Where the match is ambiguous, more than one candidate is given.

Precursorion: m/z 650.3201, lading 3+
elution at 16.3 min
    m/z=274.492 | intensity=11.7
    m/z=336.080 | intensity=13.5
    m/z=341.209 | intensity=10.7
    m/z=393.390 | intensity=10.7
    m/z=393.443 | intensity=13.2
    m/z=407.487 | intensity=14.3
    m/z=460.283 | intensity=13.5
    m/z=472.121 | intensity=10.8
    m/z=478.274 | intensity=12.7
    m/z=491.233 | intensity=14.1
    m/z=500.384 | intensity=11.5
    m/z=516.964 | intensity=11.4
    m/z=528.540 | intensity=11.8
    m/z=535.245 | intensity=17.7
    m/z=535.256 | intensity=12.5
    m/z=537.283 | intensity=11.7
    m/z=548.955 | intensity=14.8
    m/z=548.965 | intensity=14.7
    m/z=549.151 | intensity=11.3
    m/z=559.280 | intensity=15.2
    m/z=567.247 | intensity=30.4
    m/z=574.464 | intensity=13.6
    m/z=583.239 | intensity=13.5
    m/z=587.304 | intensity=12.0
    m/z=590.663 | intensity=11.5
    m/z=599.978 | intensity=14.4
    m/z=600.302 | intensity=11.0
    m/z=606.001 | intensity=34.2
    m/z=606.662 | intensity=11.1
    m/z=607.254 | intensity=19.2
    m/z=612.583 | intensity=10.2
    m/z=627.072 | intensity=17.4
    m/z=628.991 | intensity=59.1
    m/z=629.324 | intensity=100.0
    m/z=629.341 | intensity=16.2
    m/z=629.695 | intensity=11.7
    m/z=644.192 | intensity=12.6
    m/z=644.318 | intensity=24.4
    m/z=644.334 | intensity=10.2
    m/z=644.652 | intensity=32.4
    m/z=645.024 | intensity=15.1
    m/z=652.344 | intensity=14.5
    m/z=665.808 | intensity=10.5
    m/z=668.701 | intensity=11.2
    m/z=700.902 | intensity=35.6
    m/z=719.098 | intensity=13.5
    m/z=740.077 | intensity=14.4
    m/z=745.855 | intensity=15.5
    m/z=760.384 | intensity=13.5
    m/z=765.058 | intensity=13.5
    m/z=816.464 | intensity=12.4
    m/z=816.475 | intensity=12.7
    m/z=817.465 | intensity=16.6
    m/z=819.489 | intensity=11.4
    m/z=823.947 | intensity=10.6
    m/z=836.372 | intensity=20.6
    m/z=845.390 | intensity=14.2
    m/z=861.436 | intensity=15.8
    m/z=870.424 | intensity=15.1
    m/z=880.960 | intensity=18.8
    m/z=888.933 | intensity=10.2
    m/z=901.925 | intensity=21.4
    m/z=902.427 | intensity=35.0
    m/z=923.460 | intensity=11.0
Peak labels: y4 = 478.274, y7 +PIQ = 816.464, y12++ = 700.902, y14+++ +ED = 548.965, y15+++ +D = 587.304, b4 = 549.151, b9++ = 567.247, b14++ = 845.390, b15++ +L = 901.925, b10-NH3++ = 607.254, b14-H2O++ = 836.372, prec-CH4SO+++ = 628.991, prec-H2O+++ = 644.318, prec-NH3+++ = 644.652, prec-CH4SO+++ isotope = 629.324, b15++ isotope = 902.427
Best hit: [Acetyl]-M[Oxidation]DEDKGKRDPIQMSLK
Probability correct: 90%
Mods: acetylation on the N-terminus and oxidation on M1
Monoisotopic mass: 1947.9394 Da
Precursor mass error: -0.5 ppm
Cleavages seen: 7 of 15
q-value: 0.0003
Protein match: Amino acid transporter heavy chain SLC3A1 (Slc3a1, Q91WV7)
Species: Mus musculus
Measured neutral mass: 1947.938 Da
Order taken from the database: E3-D4, K5-D9, P10-Q12, M13-S14

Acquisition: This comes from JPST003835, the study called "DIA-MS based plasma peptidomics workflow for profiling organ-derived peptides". Taxonomy: Mus musculus. Endogenous peptide extraction from mouse plasma (6 µL equivalent) and organs (400 µg equivalent); timsTOF HT LC-MS with DDA and DIA acquisition; some liver DDA runs compare precursor charge ranges 1-5 and 2-5. Experimental condition: material: kidney; extract: endogenous peptide extract. Digestion: none; peptides measured without protease treatment. Acquisition was done on timsTOF HT.